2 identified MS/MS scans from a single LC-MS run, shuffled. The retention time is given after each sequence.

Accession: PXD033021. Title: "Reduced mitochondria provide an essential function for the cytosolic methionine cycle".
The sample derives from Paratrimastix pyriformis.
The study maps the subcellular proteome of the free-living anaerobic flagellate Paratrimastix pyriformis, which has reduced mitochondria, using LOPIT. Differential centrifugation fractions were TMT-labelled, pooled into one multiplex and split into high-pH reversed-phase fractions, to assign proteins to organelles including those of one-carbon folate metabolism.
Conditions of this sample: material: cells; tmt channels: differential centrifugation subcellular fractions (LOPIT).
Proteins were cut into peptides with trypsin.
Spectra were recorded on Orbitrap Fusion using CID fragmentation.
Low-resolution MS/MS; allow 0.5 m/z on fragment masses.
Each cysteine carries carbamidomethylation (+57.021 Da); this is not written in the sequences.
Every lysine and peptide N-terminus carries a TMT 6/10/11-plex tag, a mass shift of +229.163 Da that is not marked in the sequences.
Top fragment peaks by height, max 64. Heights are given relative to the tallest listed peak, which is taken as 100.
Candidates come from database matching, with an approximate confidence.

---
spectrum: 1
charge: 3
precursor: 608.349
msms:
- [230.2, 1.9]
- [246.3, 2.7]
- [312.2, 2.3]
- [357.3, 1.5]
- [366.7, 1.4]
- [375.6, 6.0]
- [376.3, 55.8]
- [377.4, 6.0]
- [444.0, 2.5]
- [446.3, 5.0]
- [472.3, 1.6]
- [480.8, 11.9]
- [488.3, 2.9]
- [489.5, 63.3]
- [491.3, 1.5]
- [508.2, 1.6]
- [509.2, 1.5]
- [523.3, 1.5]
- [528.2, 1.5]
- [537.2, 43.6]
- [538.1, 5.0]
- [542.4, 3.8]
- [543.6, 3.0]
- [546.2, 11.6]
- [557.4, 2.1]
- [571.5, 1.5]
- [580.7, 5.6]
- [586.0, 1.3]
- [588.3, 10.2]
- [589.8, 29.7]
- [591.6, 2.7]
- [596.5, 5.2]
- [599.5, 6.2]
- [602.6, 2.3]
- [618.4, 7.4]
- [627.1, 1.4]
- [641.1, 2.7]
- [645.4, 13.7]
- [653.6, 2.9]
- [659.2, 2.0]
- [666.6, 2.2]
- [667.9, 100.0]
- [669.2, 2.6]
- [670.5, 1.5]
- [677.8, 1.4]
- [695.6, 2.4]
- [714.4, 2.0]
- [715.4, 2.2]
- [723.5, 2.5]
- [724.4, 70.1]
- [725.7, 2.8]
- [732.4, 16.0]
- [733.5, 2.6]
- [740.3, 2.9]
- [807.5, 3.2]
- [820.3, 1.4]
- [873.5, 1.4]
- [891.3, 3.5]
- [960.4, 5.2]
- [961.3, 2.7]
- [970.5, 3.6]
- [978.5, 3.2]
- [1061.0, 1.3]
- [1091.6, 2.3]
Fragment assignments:
ion	m/z
y1 +K	376.3
y3 +VL	588.3
y4 +G	645.4
y5 +S	732.4
b5	820.3
b6 +A	891.3
b6^2	446.3
b7 +S	978.5
b8 +I	1091.6
b8^2	546.2
b9^2 +S	589.8
b10^2 +G	618.4
b11^2 +V	667.9
b12^2 +L	724.4
b7-18^2	480.8
b8-18^2	537.2
b9-18^2	580.7
b7^2 or y2	489.5
y1+i	377.4
y5+i	733.5
Sequence: SPEYNASISGVLK (very strong, 99%)
tR = 99.8 min

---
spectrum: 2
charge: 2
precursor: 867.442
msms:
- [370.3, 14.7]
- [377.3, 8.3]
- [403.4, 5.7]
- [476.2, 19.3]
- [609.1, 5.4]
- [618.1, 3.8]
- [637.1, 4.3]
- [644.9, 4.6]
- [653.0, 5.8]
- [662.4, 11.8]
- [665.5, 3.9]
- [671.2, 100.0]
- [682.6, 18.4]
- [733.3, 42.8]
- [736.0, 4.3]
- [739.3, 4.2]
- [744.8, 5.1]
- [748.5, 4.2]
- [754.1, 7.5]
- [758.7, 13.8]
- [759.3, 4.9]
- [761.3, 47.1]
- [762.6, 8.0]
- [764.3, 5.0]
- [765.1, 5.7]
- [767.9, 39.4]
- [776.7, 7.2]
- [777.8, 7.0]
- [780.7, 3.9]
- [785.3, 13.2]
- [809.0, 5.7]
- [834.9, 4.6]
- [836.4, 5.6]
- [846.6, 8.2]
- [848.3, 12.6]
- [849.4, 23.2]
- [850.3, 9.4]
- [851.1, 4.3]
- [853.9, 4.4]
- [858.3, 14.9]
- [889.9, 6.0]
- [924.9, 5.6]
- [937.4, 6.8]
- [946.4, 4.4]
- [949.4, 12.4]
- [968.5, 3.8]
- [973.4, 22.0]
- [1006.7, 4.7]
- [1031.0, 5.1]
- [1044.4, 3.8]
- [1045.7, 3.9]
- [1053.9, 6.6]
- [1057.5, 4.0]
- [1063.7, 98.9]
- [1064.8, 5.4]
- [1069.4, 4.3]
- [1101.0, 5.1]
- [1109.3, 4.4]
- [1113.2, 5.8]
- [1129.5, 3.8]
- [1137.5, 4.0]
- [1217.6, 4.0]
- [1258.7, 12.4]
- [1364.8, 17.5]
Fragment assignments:
ion	m/z
y3 +TSY	370.3
y6 +PGF	671.2
y7 +N	785.3
y9 +ST	973.4
y11 +WV	1258.7
b1 +F	377.3
b2 +V	476.2
b3 +W	662.4
b4 +V	761.3
b5 +S	848.3
b6 +T	949.4
b7 +N	1063.7
b9 +PG	1217.6
b10 +F	1364.8
a4	733.3
parent-18^2	858.3
b7+i	1064.8
Sequence: FVWVSTNPGFTSY (very strong, 99%)
tR = 160.0 min